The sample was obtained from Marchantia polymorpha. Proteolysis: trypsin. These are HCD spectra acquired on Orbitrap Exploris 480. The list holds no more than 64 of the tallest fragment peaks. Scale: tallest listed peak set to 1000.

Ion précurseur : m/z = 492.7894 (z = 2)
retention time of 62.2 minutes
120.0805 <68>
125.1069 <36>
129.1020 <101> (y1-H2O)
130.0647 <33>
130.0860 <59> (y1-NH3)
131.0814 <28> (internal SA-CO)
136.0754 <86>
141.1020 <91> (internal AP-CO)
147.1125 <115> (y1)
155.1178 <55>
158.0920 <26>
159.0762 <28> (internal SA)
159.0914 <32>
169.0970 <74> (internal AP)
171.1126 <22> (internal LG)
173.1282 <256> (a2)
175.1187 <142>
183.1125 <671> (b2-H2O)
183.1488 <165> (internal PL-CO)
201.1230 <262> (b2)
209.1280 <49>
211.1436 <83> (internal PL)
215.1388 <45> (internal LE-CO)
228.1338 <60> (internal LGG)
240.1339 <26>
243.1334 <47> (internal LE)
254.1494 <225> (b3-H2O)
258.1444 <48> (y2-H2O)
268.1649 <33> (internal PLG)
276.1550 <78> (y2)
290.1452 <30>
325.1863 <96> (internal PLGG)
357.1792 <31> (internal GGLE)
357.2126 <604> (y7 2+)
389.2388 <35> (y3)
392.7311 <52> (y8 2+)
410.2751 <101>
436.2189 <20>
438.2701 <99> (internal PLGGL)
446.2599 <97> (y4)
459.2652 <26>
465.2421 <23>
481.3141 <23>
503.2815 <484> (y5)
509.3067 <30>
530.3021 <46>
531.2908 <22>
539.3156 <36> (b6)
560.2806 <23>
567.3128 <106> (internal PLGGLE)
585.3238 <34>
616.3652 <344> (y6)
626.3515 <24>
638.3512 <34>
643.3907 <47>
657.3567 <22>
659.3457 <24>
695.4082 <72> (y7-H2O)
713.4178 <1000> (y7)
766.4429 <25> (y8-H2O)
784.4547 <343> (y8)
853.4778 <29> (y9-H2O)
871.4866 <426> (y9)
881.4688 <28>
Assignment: LSAPLGGLEK
How sure: 0.99
Calculated monoisotopic mass: 983.5651 Da; Matched intensity: 85%; Backbone bonds with an ion: 9 of 9; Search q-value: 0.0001; Protein: Ribosomal protein L30 ferredoxin-like fold domain-containing protein (AXG93_4492s1460, A0A176W789); Position in protein: 210-219; Measured neutral mass: 983.564 Da; Residues the ladder does not order: none